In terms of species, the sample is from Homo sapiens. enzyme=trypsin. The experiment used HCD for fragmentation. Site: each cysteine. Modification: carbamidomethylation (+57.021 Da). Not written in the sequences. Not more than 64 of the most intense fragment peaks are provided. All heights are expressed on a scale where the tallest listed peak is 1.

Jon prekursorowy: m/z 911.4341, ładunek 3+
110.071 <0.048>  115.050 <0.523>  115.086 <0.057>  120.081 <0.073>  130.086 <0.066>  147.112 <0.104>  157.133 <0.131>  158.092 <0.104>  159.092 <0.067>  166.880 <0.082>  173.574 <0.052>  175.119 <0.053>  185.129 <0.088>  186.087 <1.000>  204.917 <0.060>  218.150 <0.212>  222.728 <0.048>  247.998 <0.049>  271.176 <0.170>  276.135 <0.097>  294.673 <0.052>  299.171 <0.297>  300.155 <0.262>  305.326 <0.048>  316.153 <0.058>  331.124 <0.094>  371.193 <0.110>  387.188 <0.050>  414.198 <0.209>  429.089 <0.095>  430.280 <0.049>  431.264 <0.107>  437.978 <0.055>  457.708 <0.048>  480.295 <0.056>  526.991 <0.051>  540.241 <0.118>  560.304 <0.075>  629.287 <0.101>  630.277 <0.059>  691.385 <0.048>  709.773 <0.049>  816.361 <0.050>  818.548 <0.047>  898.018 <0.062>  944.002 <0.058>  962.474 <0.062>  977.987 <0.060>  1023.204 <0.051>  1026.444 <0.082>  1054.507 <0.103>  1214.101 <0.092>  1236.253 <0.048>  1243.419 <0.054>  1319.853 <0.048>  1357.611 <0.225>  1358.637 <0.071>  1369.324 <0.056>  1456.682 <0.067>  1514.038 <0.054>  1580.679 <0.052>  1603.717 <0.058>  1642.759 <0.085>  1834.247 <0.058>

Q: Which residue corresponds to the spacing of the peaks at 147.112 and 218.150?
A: The spacing comes out at 71.038. That corresponds to alanine (A), residue mass 71.037.

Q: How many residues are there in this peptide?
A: 25 residues.

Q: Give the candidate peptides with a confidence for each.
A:
- [Carbamyl]-AALDSGAFQSVWVSTDHDEIENVAK, probability 0.99

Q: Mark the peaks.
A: 110.07 imm(H), 115.05 b1, 120.08 imm(F), 130.09 y1-NH3, 147.11 y1, 157.13 internal AL-CO, 158.09 a2, 159.09 imm(W), 185.13 internal AL, 186.09 b2, 218.15 y2, 271.18 a3, 276.14 internal FQ, 299.17 b3, 300.16 internal ALD, 316.15 internal LDS, 331.12 internal DSGA, 387.19 internal ALDS, 414.20 b4, 431.26 y4, 540.24 b6-H2O, 560.30 y5, 629.29 b7, 1054.51 y9, 1357.61 y12, 1358.64 b13-NH3, 1456.68 y13, 1642.76 y14